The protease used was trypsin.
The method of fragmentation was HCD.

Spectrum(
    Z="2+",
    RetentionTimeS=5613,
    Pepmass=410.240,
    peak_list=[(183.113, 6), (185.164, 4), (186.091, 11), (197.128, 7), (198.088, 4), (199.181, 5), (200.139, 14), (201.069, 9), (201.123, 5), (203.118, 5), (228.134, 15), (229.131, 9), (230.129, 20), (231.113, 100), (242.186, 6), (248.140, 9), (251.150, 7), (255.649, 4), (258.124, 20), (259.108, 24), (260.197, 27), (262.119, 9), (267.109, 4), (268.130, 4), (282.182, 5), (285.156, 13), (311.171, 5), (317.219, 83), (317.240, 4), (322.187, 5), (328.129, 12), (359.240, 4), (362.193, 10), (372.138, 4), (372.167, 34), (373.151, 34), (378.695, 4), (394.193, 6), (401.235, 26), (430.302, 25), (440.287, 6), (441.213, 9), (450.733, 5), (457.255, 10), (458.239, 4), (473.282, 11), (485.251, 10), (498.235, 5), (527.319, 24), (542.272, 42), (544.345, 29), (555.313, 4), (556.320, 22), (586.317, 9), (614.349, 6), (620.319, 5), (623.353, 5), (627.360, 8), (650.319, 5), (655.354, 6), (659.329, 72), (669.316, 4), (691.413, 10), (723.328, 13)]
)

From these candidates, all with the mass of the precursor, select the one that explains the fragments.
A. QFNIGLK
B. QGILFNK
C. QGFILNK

(A)

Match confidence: very high, 99%
Marked peaks:
260.197 → y2
317.219 → y3
430.302 → y4
544.345 → y5
691.413 → y6
242.186 → y2-H2O
527.319 → y5-NH3
258.124 → b2-H2O
259.108 → b2-NH3
372.167 → b3-H2O
373.151 → b3-NH3
485.251 → b4-H2O
542.272 → b5-H2O
655.354 → b6-H2O
248.140 → a2
401.235 → parent-H2O 2+
200.139 → internal NI-CO
228.134 → internal NI
262.119 → internal FN
285.156 → internal NIG